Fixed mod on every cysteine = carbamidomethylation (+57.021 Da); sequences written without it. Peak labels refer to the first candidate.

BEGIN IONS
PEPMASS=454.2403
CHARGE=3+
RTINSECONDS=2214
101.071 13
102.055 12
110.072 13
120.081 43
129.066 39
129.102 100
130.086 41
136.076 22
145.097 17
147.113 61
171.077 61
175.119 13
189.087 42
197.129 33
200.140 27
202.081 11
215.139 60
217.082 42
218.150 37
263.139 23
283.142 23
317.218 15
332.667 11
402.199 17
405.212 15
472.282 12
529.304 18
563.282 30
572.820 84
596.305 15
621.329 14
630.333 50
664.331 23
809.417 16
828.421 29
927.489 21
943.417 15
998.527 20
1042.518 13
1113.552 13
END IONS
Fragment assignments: 147.113 [y1 +K]; 218.150 [y2 +A]; 317.218 [y3 +V]; 472.282 [y8++]; 529.304 [y9++ +N]; 572.820 [y10++ +S]; 630.333 [y11++ +D]; 217.082 [b2 +TD]; 129.102 [y1-H2O]; 130.086 [y1-NH3]; 200.140 [y2-H2O]; 621.329 [y11-H2O++]; 563.282 [b10-H2O++]; 189.087 [a2]; 102.055 [imm E]
Sequence: TDSNLDRIEVAK
Confidence in the match: near certain, 99%
PTMs: none
Molecular formula: C56H97N17O22
Theoretical neutral mass: 1359.6994 Da
Error: -0.2 ppm
From protein: Nidogen-1 (NID1, P14543)
Position in protein: 1038-1049
Precursor neutral mass: 1359.699 Da

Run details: The sample comes from Homo sapiens. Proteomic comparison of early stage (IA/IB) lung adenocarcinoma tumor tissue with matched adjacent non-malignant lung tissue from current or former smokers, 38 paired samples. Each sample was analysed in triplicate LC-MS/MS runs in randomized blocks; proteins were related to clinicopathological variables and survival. Sample conditions: material: lung tissue; clinical group: lung adenocarcinoma tumor; method: nanoLC-MS/MS, Q Exactive Plus, data-dependent, label-free. How were the ions fragmented? By HCD.